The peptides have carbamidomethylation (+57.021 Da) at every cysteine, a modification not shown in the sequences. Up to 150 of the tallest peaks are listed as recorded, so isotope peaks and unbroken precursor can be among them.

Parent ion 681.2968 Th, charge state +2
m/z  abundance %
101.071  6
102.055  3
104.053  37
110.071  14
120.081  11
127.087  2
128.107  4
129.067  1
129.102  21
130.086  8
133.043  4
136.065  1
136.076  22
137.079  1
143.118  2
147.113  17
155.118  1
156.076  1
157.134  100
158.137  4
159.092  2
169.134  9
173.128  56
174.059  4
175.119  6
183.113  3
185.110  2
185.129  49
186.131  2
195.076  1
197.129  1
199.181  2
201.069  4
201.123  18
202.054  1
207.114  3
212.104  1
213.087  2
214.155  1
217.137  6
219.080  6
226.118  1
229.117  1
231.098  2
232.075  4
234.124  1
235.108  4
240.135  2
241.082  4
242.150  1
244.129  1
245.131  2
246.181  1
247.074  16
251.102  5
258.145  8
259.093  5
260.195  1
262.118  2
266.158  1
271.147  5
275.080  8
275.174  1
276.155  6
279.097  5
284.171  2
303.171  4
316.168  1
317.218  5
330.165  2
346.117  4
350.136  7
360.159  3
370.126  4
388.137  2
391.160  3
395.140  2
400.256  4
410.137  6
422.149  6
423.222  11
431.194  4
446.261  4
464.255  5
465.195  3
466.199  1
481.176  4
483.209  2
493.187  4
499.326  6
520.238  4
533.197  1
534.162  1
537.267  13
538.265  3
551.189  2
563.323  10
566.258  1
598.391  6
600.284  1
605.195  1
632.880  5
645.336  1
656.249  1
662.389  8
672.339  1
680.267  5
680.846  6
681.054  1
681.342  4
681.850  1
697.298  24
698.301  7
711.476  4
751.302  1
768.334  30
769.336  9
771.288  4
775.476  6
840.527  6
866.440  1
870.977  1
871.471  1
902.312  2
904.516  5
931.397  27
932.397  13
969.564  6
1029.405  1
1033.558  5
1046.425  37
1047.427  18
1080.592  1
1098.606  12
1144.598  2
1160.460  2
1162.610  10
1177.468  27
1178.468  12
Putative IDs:
1) ALMDYACNFEK - very high
Elemental formula: C59H88N14O19S2; Theoretical neutral mass: 1360.5792 Da; Backbone bonds with an ion: 9 of 10; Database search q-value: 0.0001; Stretches of unproven order: A1-L2
Peaks accounted for: [(102.055, "imm E"), (104.053, "imm M"), (120.081, "imm F"), (129.102, "y1-H2O"), (130.086, "y1-NH3"), (133.043, "imm C(cam)"), (136.076, "imm Y"), (137.079, "imm Y iso1"), (147.113, "y1"), (157.134, "a2"), (158.137, "a2 iso1"), (185.129, "b2"), (186.131, "b2 iso1"), (207.114, "int(YA-CO)"), (217.137, "int(LM-CO)"), (219.080, "int(MD-CO)"), (232.075, "int(AC)"), (234.124, "int(NF-CO)"), (235.108, "int(YA)"), (245.131, "int(LM)"), (247.074, "int(MD)"), (251.102, "int(DY-CO)"), (258.145, "y2-H2O"), (262.118, "int(NF)"), (275.080, "int(CN)"), (276.155, "y2"), (279.097, "int(DY)"), (316.168, "b3"), (346.117, "int(ACN)"), (350.136, "int(DYA)"), (360.159, "int(LMD)"), (391.160, "int(NFE)"), (395.140, "int(YAC)"), (410.137, "int(MDY)"), (422.149, "int(CNF)"), (423.222, "y3"), (431.194, "b4"), (481.176, "int(MDYA)"), (493.187, "int(ACNF)"), (520.238, "y4-NH3"), (537.267, "y4"), (538.265, "y4 iso1"), (551.189, "int(CNFE)"), (697.298, "y5"), (698.301, "y5 iso1"), (751.302, "y6-NH3"), (768.334, "y6"), (769.336, "y6 iso1"), (931.397, "y7"), (932.397, "y7 iso1"), (1029.405, "y8-NH3"), (1046.425, "y8"), (1047.427, "y8 iso1"), (1177.468, "y9"), (1178.468, "y9 iso1")]

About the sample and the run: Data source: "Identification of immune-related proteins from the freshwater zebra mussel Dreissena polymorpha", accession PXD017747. Biological source: Dreissena polymorpha. The proteins were cleaved with trypsin. Spectra were acquired on Q Exactive HF.